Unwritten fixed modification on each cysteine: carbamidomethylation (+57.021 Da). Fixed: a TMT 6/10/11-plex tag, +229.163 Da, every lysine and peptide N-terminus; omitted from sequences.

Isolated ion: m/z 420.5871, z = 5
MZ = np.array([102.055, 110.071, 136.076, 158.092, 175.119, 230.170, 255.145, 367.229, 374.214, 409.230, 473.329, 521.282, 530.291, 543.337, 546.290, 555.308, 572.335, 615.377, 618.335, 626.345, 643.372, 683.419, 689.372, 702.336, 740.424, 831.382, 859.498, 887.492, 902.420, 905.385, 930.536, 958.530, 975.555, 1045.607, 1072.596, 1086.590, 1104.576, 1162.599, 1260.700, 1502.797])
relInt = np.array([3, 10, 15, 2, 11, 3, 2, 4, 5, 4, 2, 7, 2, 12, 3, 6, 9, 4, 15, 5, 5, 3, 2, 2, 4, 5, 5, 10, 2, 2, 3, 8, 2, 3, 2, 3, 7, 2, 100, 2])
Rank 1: HYN[Deamidated]GEAYEDDEHHPR
Estimated confidence: 0.95
Modifications: deamidation on N3
Molecular formula: C87[13C]4H124N25[15N]O32
Monoisotopic mass: 2097.8980 Da
Share of listed intensity explained: 24%
Bond coverage: 9 of 14
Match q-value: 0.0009
Source protein: DnaJ homolog subfamily A member 1 (DNAJA1, P31689)
Species: Homo sapiens
Precursor neutral mass: 2097.899 Da
Labelled peaks: 102.055 (imm(E)) | 110.071 (imm(H)) | 136.076 (imm(Y)) | 158.092 (y_1-NH3) | 175.119 (y_1) | 230.170 (intact tag) | 255.145 (y_2-NH3) | 367.229 (b_1) | 409.230 (y_3) | 530.291 (b_2) | 546.290 (y_4) | 702.336 (b_4) | 831.382 (b_5) | 902.420 (b_6) | 905.385 (y_7)

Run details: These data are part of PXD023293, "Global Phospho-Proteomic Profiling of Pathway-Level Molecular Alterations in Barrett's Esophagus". The analysed material came from Homo sapiens. Sample conditions: material: esophageal biopsy; multiplexed: Barrett's esophagus, paired adjacent normal and non-Barrett's control biopsies. Proteolysis: trypsin. Measurements were performed with Q Exactive HF-X as the instrument. Peaks come from MaxQuant's processed lists, in which most multiply charged fragments are given as 1+.